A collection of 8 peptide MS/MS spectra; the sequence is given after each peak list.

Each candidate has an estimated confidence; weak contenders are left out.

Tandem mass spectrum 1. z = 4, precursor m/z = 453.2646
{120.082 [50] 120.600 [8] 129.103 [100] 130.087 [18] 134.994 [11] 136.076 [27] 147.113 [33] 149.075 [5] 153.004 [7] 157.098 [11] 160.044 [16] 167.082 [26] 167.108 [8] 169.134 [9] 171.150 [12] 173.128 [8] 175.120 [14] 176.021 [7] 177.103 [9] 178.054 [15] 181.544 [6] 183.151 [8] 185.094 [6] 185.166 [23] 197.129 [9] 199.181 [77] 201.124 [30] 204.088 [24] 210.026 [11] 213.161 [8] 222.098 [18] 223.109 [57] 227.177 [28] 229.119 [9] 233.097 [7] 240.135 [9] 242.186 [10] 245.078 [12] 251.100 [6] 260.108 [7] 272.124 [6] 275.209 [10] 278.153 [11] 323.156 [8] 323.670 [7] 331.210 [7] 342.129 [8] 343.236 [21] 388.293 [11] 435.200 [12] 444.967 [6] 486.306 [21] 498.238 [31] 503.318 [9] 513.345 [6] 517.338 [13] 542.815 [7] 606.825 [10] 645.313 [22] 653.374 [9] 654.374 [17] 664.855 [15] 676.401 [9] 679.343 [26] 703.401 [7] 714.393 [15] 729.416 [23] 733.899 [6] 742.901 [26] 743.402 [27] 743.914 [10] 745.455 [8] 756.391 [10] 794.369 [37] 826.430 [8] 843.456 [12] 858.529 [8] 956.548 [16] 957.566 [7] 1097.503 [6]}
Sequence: LLVGVDEKLNPEDIKK (very strong)
Theoretical neutral mass: 1809.0248 Da; Intensity explained: 37%; Neutral mass: 1809.029 Da; Residues the ladder does not order: D6-E7, P11-E12
Interpreted peaks:
129.10,y(1)-H2O
199.18,a(2)
147.11,y(1)
227.18,b(2)
743.40,y(13)++ isotope
742.90,y(13)++
729.42,y(6)
130.09,y(1)-NH3
654.37,b(12)++
956.55,y(8)
664.86,y(11)++
714.39,y(12)++
843.46,y(7)
388.29,y(3)
275.21,y(2)
503.32,y(4)
342.13,int. PED
826.43,y(7)-NH3
542.82,y(9)++
272.12,int. GVD
733.90,y(13)-H2O++

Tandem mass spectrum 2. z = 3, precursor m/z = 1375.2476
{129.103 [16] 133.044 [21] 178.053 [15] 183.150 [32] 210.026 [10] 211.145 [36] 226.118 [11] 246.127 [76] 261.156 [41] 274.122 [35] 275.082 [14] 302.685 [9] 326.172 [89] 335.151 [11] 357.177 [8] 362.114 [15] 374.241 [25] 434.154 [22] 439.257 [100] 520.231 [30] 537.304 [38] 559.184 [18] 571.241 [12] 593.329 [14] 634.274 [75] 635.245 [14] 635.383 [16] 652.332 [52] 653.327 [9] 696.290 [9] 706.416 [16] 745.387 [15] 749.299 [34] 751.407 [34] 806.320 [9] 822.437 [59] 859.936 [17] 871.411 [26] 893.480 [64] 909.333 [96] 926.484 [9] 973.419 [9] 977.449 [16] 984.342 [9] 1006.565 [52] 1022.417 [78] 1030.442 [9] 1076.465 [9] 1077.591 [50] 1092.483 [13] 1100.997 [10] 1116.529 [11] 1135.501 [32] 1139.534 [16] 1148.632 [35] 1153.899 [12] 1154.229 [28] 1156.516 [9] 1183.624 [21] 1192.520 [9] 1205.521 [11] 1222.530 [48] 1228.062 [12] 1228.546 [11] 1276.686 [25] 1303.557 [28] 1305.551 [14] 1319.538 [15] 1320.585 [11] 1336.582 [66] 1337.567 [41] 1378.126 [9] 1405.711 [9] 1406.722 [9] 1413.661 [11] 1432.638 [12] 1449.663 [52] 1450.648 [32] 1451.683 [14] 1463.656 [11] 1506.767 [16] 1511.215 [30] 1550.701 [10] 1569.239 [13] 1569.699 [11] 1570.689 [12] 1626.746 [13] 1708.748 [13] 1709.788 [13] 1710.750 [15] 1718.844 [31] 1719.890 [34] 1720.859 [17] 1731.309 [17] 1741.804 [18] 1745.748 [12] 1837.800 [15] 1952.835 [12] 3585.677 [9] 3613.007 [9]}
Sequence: C(+57.02)IC(+57.02)NSGYEVDSTGKNC(+57.02)VDINEC(+57.02)VLNSLLC(+57.02)DNGQC(+57.02)R (strong)
Theoretical neutral mass: 4122.7268 Da; Intensity explained: 32%; Neutral mass: 4122.721 Da; Residues the ladder does not order: C1-I2, N4-E8, V9-D10, S11-N20, C22-V23, G32-Q33, C34-R35
Interpreted peaks:
909.33,y(7)
1022.42,y(8)
246.13,a(2)
634.27,y(5)
1336.58,y(11)
1449.66,y(12)
1222.53,y(10)
274.12,b(2)
749.30,y(6)
1135.50,y(9)
520.23,y(4)
434.15,b(3)
133.04,a(1)
1319.54,y(11)-NH3
1837.80,y(15)
362.11,int. C(+57.02)NS
1708.75,y(14)
1570.69,y(27)++
1745.75,b(30)++
1432.64,y(12)-NH3
335.15,y(2)
1463.66,y(25)++
357.18,int. INE

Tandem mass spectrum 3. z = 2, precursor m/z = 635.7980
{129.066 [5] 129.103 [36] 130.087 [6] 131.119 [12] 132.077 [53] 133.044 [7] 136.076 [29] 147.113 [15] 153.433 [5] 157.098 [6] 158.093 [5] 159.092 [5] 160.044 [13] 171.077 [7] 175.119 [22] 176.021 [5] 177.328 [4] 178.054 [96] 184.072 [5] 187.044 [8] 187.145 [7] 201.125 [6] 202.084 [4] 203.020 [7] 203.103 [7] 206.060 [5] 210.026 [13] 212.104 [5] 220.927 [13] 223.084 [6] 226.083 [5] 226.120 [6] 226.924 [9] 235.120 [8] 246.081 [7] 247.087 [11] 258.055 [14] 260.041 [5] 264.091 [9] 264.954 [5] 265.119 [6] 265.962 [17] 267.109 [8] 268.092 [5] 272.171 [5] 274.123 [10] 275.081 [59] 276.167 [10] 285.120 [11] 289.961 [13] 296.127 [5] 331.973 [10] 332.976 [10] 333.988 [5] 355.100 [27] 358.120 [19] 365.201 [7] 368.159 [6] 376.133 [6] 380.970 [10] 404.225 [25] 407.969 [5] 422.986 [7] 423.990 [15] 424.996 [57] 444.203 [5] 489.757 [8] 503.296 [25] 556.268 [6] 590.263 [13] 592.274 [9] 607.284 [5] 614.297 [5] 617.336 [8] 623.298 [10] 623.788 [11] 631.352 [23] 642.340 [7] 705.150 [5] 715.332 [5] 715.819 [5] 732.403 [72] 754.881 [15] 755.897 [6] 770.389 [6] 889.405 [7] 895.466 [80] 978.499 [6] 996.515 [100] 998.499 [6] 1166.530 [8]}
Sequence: NC(+57.02)TYTQVQTR (very strong)
Theoretical neutral mass: 1269.5772 Da; Intensity explained: 40%; Neutral mass: 1269.581 Da; Residues the ladder does not order: N1-C2
Interpreted peaks:
996.52,y(8)
895.47,y(7)
732.40,y(6)
275.08,b(2)
136.08,Imm-Y
503.30,y(4)
404.23,y(3)
631.35,y(5)
175.12,y(1)
358.12,b(3)-H2O
258.06,b(2)-NH3
247.09,a(2)
276.17,y(2)
489.76,y(8)-H2O++
133.04,Imm-C(cam)
978.50,y(8)-H2O
376.13,b(3)
158.09,y(1)-NH3

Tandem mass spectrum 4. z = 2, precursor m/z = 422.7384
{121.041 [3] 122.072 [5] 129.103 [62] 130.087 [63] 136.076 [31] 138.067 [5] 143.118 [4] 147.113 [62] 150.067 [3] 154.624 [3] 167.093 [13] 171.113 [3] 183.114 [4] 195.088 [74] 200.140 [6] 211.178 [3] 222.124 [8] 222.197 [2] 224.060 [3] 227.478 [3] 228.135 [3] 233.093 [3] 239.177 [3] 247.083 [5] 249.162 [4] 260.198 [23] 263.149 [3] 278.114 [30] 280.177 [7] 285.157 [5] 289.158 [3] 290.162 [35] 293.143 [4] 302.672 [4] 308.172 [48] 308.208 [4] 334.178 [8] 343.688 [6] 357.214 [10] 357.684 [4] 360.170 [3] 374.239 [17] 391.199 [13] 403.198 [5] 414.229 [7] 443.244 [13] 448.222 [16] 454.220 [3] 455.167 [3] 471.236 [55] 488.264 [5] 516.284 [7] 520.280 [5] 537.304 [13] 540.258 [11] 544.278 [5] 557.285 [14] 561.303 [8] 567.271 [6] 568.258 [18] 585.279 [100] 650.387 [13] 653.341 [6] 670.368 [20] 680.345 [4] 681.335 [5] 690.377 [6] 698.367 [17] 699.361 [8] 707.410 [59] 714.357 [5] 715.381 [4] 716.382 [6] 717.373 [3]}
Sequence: HGLYNLK (very strong)
Theoretical neutral mass: 843.4603 Da; Intensity explained: 84%; Neutral mass: 843.462 Da; Residues the ladder does not order: none
Interpreted peaks:
585.28,b(5)
195.09,b(2)
130.09,y(1)-NH3
147.11,y(1)
129.10,y(1)-H2O
707.41,y(6)
471.24,b(4)
308.17,b(3)
290.16,b(3)-H2O
136.08,Imm-Y
278.11,int. YN
260.20,y(2)
670.37,a(6)
568.26,b(5)-NH3
374.24,y(3)
698.37,b(6)
448.22,int. GLYN
557.29,a(5)
537.30,y(4)
443.24,a(4)
650.39,y(5)
167.09,a(2)
391.20,int. LYN
357.21,y(3)-NH3
334.18,int. GLY
280.18,a(3)
414.23,precursor-NH3++
200.14,int. NL-CO
567.27,b(5)-H2O
690.38,y(6)-NH3
520.28,y(4)-NH3
681.34,b(6)-NH3
143.12,int. GL-CO
293.14,b(5)++
680.35,b(6)-H2O
171.11,int. GL
228.14,int. NL

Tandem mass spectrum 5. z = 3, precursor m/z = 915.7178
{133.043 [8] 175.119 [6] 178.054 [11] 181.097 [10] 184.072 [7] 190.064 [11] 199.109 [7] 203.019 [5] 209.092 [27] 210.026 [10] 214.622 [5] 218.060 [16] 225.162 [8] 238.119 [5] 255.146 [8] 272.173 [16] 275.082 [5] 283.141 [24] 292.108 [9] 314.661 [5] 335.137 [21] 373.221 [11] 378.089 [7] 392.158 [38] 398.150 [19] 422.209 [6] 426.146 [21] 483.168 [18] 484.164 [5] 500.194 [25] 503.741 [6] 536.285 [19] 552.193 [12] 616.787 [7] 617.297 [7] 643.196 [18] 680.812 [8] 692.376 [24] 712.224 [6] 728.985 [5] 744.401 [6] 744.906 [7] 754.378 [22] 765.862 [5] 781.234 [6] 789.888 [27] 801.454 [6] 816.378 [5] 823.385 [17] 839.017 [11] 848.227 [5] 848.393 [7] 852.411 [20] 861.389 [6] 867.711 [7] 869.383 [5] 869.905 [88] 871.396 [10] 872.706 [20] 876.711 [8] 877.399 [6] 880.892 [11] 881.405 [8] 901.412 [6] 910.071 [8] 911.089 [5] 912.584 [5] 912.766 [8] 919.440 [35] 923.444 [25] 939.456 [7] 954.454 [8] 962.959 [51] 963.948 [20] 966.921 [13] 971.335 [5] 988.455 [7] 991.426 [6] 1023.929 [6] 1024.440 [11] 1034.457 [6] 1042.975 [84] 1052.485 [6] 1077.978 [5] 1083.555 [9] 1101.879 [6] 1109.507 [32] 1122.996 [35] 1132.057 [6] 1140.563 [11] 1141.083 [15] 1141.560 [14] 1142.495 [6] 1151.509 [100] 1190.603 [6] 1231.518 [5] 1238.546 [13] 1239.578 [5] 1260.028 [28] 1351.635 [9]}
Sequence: EPGC(+57.02)GC(+57.02)C(+57.02)SVC(+57.02)ARLEGEAC(+57.02)GVYTPR (very strong)
Theoretical neutral mass: 2744.1233 Da; Intensity explained: 59%; Neutral mass: 2744.132 Da; Residues the ladder does not order: G19-V20
Interpreted peaks:
1151.51,y(20)++
869.91,y(15)++
1042.98,y(18)++
962.96,y(17)++
1123.00,y(19)++
919.44,y(16)++
1109.51,y(10)
1260.03,y(22)++
209.09,b(2)-H2O
789.89,y(14)++
923.44,y(8)
692.38,y(6)
754.38,y(13)++
426.15,b(4)-H2O
852.41,y(7)
872.71,y(23)+++
536.29,y(4)
643.20,b(6)-H2O
483.17,b(5)-H2O
218.06,int. GC(+57.02)
272.17,y(2)
1238.55,y(11)
190.06,int. GC(+57.02)-CO
373.22,y(3)
1351.64,y(12)
954.45,y(17)-NH3++
255.15,y(2)-NH3
133.04,Imm-C(cam)
378.09,int. C(+57.02)GC(+57.02)
199.11,a(2)
1142.50,y(20)-H2O++
175.12,y(1)
861.39,y(15)-NH3++
1052.49,y(9)
1231.52,y(21)++
275.08,int. GC(+57.02)G

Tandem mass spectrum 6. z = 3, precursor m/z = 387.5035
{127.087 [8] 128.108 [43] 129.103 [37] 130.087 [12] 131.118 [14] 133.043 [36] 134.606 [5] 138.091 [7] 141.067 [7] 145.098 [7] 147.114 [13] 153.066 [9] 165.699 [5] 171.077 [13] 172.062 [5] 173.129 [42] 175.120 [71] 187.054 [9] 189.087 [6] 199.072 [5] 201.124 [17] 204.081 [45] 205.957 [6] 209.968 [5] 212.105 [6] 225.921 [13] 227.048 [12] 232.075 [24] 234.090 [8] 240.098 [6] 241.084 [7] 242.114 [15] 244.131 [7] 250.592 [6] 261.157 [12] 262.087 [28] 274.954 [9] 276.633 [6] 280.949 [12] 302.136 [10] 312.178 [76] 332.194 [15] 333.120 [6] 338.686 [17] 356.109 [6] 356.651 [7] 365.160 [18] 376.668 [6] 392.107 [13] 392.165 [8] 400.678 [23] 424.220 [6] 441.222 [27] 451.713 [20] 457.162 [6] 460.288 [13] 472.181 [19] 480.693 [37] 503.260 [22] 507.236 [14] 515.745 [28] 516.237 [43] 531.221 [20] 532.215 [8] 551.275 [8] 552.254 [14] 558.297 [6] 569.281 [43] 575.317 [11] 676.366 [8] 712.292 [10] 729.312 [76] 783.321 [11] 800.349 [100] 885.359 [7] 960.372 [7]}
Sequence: VTC(+57.02)AC(+57.02)QEHR (very strong)
Theoretical neutral mass: 1159.4863 Da; Intensity explained: 58%; Neutral mass: 1159.489 Da; Residues the ladder does not order: none
Interpreted peaks:
800.35,y(6)
312.18,y(2)
729.31,y(5)
175.12,y(1)
204.08,int. C(+57.02)A-CO
569.28,y(4)
173.13,a(2)
480.69,y(7)++
133.04,Imm-C(cam)
262.09,int. TC(+57.02)
441.22,y(3)
232.08,int. C(+57.02)A
400.68,y(6)++
531.22,y(8)++
472.18,y(7)-NH3++
365.16,y(5)++
201.12,b(2)
552.25,y(4)-NH3
392.11,int. C(+57.02)AC(+57.02)
783.32,y(6)-NH3
712.29,y(5)-NH3
234.09,int. TC(+57.02)-CO
392.17,y(6)-NH3++
551.28,y(4)-H2O
960.37,y(7)
276.63,y(4)-NH3++

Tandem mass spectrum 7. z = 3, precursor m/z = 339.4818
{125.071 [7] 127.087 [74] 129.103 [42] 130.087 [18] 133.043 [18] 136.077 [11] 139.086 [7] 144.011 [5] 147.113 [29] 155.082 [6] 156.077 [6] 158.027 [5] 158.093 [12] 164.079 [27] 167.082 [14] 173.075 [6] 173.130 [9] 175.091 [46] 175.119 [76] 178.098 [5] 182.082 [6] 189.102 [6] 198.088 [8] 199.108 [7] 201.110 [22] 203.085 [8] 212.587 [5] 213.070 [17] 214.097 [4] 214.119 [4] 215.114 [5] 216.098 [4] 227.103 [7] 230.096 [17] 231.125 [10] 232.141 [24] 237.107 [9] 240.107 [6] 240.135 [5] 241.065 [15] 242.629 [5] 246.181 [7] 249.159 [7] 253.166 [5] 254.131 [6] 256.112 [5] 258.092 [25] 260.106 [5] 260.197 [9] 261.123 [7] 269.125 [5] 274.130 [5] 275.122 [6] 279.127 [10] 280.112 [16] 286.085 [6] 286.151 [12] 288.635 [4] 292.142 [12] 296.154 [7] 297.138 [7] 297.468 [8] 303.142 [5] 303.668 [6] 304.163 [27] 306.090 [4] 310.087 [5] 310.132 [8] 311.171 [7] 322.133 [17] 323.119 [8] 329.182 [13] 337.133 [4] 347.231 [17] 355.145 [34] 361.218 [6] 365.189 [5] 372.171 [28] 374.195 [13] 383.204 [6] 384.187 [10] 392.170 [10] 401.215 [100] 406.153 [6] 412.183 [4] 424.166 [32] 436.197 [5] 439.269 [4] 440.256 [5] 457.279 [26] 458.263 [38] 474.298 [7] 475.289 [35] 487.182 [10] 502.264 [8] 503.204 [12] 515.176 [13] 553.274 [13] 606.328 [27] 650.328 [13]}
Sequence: C(+57.02)PPC(+57.02)TPER (very strong)
Theoretical neutral mass: 1015.4215 Da; Intensity explained: 29%; Neutral mass: 1015.424 Da; Residues the ladder does not order: C1-P2
Interpreted peaks:
401.22,y(3)
175.12,y(1)
355.15,b(3)
304.16,y(2)
258.09,b(2)
201.11,y(3)++
133.04,a(1)
230.10,a(2)
515.18,b(4)
158.09,y(1)-NH3
286.15,y(2)-H2O
487.18,a(4)
384.19,y(3)-NH3
502.26,y(4)
383.20,y(3)-H2O
242.63,y(4)-H2O++
337.13,b(3)-H2O

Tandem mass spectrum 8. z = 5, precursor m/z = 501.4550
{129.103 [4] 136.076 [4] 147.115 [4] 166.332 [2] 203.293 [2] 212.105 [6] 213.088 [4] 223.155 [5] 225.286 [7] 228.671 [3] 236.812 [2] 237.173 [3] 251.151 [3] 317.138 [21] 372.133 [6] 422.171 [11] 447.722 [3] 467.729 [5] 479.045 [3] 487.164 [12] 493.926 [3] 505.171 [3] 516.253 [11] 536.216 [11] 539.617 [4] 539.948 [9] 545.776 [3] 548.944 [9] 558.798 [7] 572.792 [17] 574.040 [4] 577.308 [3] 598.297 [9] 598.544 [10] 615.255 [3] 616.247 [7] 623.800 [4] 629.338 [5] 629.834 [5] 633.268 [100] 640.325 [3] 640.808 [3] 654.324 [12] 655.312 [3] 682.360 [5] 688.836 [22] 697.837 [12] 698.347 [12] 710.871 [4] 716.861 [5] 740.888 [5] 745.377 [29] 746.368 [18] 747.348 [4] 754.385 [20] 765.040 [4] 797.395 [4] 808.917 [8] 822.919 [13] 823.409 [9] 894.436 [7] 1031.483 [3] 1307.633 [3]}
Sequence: LPDERGPLEHLYSLHIPNC(+57.02)DK (very strong)
Theoretical neutral mass: 2502.2325 Da; Intensity explained: 54%; Neutral mass: 2502.239 Da; Residues the ladder does not order: D3-H10, L14-I16, C19-D20
Interpreted peaks:
633.27,y(5)
745.38,b(13)-H2O++
317.14,y(5)++
754.39,b(13)++
572.79,b(10)++
487.16,int. PNC(+57.02)D
422.17,y(3)
536.22,y(4)
616.25,y(5)-NH3
372.13,int. PNC(+57.02)
212.11,int. PN
629.83,b(11)++ isotope
223.16,int. HL-CO
629.34,b(11)++
136.08,Imm-Y
765.04,y(19)+++
623.80,y(10)++
129.10,y(1)-H2O
797.40,y(20)+++
147.12,y(1)
213.09,int. PD
710.87,b(12)++
251.15,int. HL
615.26,y(5)-H2O

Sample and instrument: Organism: Homo sapiens. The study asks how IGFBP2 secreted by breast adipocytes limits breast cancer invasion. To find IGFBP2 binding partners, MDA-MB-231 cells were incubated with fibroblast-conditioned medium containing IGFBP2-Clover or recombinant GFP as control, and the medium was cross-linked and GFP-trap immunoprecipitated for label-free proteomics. Recorded for this sample: material: conditioned medium; extract: GFP-trap immunoprecipitation after DTBP cross-linking. The proteins underwent trypsin digestion. Setup: Q Exactive HF, HCD.